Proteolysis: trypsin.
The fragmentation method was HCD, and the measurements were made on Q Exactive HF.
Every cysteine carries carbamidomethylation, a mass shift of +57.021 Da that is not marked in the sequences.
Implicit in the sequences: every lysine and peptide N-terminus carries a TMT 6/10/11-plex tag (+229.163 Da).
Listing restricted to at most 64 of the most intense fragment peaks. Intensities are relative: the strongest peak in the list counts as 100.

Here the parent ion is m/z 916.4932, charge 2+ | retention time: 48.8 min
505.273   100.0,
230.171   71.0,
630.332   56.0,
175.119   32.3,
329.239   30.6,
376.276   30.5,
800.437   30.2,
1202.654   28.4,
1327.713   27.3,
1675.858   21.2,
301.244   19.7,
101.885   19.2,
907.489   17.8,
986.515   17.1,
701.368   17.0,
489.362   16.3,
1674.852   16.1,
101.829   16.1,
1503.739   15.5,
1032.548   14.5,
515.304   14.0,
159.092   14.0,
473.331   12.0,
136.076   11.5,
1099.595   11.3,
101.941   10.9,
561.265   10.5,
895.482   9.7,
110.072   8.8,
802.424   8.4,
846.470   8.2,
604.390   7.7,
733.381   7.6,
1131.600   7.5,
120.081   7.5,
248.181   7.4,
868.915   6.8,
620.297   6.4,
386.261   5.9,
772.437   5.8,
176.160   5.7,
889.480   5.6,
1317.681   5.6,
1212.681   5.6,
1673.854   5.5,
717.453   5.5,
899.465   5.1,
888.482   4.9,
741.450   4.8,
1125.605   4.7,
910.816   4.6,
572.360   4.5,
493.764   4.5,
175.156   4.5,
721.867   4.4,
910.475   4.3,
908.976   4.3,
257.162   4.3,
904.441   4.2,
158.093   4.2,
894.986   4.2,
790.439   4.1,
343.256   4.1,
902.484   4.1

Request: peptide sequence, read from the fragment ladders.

The precursor has m/z 916.4932 and charge 2+, which gives a neutral mass of 1830.972 Da.

y ladder, starting at 19.018 for water plus a proton, read from the C-terminus:
y1 175.119: +156.101 = R
y(n) 505.273: +330.154 = unidentified residues
y(n) 620.297: +115.024 = D
y(n) 733.381: +113.084 = L/I
y(n) 846.470: +113.089 = L/I
y(n) 1032.548: +186.078 = W
y(n) 1202.654: +170.106 = a gap (could be A + V, or G + L/I, in either order)
y(n) 1317.681: +115.027 = D
y(n) 1503.739: +186.058 = a gap (could be A + D, or E + G, in either order)
MH+ minus the last y ion: 328.24 = V with the terminal +229.16

Here is the b series, read from the N-terminus and starting from a proton (1.007):
b1 329.239: +328.232 = V with the terminal +229.16
b2 386.261: +57.022 = G
b3 515.304: +129.043 = E
b4 630.332: +115.028 = D
b5 701.368: +71.036 = A
b6 800.437: +99.069 = V
b7 986.515: +186.078 = W
b8 1099.595: +113.080 = L/I
b9 1212.681: +113.086 = L/I
b10 1327.713: +115.032 = D

What the steps support is VGEDAVWLLD[330.154]R; they leave the rest open. I and L are not distinguished.

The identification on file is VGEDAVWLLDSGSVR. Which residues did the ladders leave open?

330.154 Da is SGSV, whose residues add up to 330.154.
Peptide mass: 1830.968 Da (calculated).

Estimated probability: 99%
Labelled peaks: {"y1-NH3": 158.093, "immonium W": 159.092, "y1": 175.119, "intact tag": 230.171, "y2-NH3": 257.162, "a1": 301.244, "b1": 329.239, "b2": 386.261, "y5": 505.273, "b3": 515.304, "y6": 620.297, "b4": 630.332, "b5": 701.368, "y7": 733.381, "a6": 772.437, "b6": 800.437, "y8": 846.470, "prec-H2O++": 907.489, "b7": 986.515, "y9": 1032.548, "b8": 1099.595, "y11": 1202.654, "b9": 1212.681, "y12": 1317.681, "b10": 1327.713, "y14": 1503.739}